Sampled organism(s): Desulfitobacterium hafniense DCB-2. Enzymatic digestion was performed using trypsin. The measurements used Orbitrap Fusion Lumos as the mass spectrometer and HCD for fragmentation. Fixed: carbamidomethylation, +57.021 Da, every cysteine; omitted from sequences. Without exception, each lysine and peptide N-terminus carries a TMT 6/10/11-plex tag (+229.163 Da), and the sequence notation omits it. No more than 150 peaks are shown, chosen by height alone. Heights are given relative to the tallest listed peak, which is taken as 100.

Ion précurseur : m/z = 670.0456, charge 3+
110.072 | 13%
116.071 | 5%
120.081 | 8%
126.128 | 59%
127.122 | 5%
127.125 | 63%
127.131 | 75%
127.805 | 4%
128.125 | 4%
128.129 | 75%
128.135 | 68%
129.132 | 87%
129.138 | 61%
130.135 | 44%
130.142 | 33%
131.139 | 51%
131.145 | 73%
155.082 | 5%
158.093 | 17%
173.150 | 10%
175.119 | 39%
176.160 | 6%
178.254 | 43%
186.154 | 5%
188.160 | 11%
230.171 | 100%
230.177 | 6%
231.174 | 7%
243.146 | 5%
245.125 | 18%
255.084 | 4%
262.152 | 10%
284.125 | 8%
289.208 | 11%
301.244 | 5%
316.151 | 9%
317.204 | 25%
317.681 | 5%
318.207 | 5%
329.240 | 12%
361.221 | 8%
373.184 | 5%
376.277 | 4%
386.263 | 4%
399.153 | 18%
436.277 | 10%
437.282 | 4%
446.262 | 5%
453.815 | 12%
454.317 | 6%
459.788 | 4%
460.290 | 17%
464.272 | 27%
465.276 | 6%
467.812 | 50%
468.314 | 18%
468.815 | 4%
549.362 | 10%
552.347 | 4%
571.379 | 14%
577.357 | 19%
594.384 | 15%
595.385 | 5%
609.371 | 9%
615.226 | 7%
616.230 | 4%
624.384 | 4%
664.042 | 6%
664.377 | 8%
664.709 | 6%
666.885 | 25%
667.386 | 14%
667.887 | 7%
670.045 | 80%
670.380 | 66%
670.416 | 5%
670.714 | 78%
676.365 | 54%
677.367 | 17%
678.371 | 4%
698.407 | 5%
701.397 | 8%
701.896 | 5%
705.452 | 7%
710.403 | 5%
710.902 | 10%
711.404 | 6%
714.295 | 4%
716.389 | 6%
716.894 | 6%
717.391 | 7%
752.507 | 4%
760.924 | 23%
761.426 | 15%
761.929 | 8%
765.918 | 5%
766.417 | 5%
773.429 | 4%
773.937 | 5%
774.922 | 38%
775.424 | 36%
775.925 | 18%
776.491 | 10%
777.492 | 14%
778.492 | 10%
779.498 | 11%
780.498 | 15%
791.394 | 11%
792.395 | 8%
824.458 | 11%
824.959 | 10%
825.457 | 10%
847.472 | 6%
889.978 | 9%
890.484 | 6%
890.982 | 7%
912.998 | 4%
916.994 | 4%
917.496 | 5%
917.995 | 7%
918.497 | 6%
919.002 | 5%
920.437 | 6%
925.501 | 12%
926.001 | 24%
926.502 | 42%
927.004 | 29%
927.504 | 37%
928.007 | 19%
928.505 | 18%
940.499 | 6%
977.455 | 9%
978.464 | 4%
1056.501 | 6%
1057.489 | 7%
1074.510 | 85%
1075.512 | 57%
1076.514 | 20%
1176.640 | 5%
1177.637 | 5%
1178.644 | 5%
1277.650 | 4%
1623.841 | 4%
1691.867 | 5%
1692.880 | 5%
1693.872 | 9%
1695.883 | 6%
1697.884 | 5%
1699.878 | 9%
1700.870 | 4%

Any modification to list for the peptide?
Nope.

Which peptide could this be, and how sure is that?
SFLKPGEDSEVVSR
Match confidence: 0.99
Close rivals: none close

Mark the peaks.
175.12 -> y1; 262.15 -> y2; 361.22 -> y3; 460.29 -> y4; 676.37 -> y6; 791.39 -> y7; 920.44 -> y8; 977.46 -> y9; 1074.51 -> y10; 716.39 -> y11++; 317.20 -> b1; 464.27 -> b2; 577.36 -> b3; 467.81 -> b4++; 609.37 -> b7++; 666.89 -> b8++; 710.40 -> b9++; 774.92 -> b10++; 824.46 -> b11++; 158.09 -> y1-NH3; 245.13 -> y2-NH3; 1056.50 -> y10-H2O; 1057.49 -> y10-NH3; 446.26 -> b2-H2O; 701.40 -> b9-H2O++; 765.92 -> b10-H2O++; 289.21 -> a1; 436.28 -> a2; 549.36 -> a3; 664.04 -> precursor-H2O+++; 670.05 -> precursor+++; 155.08 -> internal PG; 284.13 -> internal PGE; 316.15 -> internal SEV; 399.15 -> internal PGED; 615.23 -> internal PGEDSE; 120.08 -> imm(F); 230.17 -> cleaved tag; 126.13 -> reporter; 127.12 -> reporter; 127.13 -> reporter; 127.13 -> reporter; 128.13 -> reporter; 128.13 -> reporter; 128.14 -> reporter; 129.13 -> reporter; 129.14 -> reporter; 130.14 -> reporter; 130.14 -> reporter; 131.14 -> reporter; 131.15 -> reporter; 231.17 -> cleaved tag isotope; 318.21 -> b1 isotope; 437.28 -> a2 isotope; 465.28 -> b2 isotope; 468.31 -> b4++ isotope; 468.82 -> b4++ 2nd isotope; 616.23 -> internal PGEDSE isotope; 664.38 -> precursor-H2O+++ isotope; 664.71 -> precursor-H2O+++ 2nd isotope; 667.39 -> b8++ isotope; 667.89 -> b8++ 2nd isotope; 670.38 -> precursor+++ isotope; 670.71 -> precursor+++ 2nd isotope; 677.37 -> y6 isotope; 678.37 -> y6 2nd isotope; 701.90 -> b9-H2O++ isotope; 716.89 -> y11++ isotope; 717.39 -> y11++ 2nd isotope; 766.42 -> b10-H2O++ isotope; 775.42 -> b10++ isotope; 775.93 -> b10++ 2nd isotope; 792.40 -> y7 isotope; 824.96 -> b11++ isotope; 825.46 -> b11++ 2nd isotope; 978.46 -> y9 isotope; 1075.51 -> y10 isotope; 1076.51 -> y10 2nd isotope

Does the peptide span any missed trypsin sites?
No, none.

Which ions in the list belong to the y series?
y1, y2, y3, y4, y6, y7, y8, y9, y10 and y11.

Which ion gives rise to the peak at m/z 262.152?
The m/z 262.152 peak is y2, meaning the last 2 residues (SR), charge 1+.

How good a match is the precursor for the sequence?
m/z (calc) = 670.0420; error = +5.3 ppm.